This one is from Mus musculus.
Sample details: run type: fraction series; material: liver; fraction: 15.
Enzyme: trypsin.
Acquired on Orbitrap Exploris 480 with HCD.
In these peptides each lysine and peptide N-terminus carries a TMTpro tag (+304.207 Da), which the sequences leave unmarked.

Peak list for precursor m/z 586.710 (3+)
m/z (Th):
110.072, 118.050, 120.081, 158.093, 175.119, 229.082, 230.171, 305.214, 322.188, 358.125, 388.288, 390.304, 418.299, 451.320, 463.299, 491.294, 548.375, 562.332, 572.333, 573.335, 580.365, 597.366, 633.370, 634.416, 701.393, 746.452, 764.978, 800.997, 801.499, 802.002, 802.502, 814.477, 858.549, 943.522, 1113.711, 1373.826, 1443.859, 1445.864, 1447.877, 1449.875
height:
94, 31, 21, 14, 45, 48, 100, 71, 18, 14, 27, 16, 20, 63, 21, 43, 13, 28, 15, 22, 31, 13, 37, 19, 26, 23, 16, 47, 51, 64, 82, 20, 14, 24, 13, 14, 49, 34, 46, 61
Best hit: WAALKEK (99%)
Mods: only the fixed ones | Formula: C64[13C]21H139N13[15N]6O19 | Calculated mass: 1757.1021 Da | Explained intensity: 24% | Bond coverage: 6 of 6 | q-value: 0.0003 | Protein match: Inverted formin-2 (Inf2, Q0GNC1) | Organism: Mus musculus | Neutral mass: 1757.108 Da | Stretches of unproven order: none
Peak identities: 305.214 is whole tag | 451.320 is y1 | 463.299 is a1 | 491.294 is b1 | 562.332 is b2 | 580.365 is y2 | 633.370 is b3 | 634.416 is y6^2+ | 746.452 is b4